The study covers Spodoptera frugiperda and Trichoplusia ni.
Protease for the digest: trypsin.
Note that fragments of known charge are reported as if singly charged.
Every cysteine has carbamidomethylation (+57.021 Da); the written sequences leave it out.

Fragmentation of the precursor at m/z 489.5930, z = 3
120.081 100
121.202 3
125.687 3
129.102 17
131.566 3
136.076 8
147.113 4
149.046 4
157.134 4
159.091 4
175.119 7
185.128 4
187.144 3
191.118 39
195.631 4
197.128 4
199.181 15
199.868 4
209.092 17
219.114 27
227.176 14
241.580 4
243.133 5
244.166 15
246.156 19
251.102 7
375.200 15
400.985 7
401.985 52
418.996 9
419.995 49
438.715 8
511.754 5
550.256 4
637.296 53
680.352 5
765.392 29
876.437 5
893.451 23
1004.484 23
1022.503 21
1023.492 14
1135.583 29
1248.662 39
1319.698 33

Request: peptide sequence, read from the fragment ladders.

The precursor ion at m/z 489.5930 carries charge 3+, so its neutral mass is 1465.757 Da.

Here is the y series, read from the C-terminus and starting from water plus a proton (19.018):
y1 175.119: +156.101 = R
y2 246.156: +71.037 = A
y3 375.200: +129.044 = E
y5 637.296: +262.096 = a gap that could be D + F, or M + M
y6 765.392: +128.096 = K
y7 893.451: +128.059 = Q
y8 1022.503: +129.052 = E
y9 1135.583: +113.080 = L/I
y10 1248.662: +113.079 = L/I
y11 1319.698: +71.036 = A
Gap from the last y ion to MH+: 147.07 = F

These steps get as far as FALLEQK{262.096}EAR, leaving the gaps open. Any L could be I.

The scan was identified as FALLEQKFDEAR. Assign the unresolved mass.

262.096 Da is FD, whose residues add up to 262.095.
Peptide mass: 1465.757 Da (calculated).

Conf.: 0.99
Assignments: 120.081 is immonium F, 157.134 is internal-AL-CO, 175.119 is y1, 185.128 is internal-AL, 191.118 is a2, 199.181 is internal-LL-CO, 219.114 is b2, 227.176 is internal-LL, 243.133 is internal-LE, 246.156 is y2, 375.200 is y3, 438.715 is y7-NH3 2+, 511.754 is y8 2+, 637.296 is y5, 765.392 is y6, 893.451 is y7, 1004.484 is y8-H2O, 1022.503 is y8, 1135.583 is y9, 1248.662 is y10, 1319.698 is y11